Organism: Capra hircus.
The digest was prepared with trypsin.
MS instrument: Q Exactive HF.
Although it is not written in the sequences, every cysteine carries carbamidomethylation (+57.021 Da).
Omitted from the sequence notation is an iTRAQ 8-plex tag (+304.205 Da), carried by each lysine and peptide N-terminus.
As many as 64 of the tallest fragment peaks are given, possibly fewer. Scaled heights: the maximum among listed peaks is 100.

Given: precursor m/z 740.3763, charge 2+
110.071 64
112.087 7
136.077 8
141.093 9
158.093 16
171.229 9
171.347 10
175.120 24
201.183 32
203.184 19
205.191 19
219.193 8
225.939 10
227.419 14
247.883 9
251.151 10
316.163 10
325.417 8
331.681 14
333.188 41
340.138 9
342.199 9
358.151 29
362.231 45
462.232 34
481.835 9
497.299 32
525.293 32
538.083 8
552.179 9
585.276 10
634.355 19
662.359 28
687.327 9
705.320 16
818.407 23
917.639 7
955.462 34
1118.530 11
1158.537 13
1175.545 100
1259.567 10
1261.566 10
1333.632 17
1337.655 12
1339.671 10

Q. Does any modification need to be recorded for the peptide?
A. Modifications to report: none.

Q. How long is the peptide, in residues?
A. 10 amino acid residues.

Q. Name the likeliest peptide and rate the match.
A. GYHLNEEGTR
Estimated probability: 0.99

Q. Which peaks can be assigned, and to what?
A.
m/z 110.071: imm. H
m/z 112.087: imm. R-NH3
m/z 136.077: imm. Y
m/z 158.093: y1-NH3
m/z 175.120: y1
m/z 251.151: internal HL
m/z 316.163: y3-NH3
m/z 333.188: y3
m/z 362.231: b1
m/z 462.232: y4
m/z 497.299: a2
m/z 525.293: b2
m/z 634.355: a3
m/z 662.359: b3
m/z 705.320: y6
m/z 818.407: y7
m/z 955.462: y8
m/z 1118.530: y9

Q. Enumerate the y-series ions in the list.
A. y1, y3, y4, y6, y7, y8 and y9.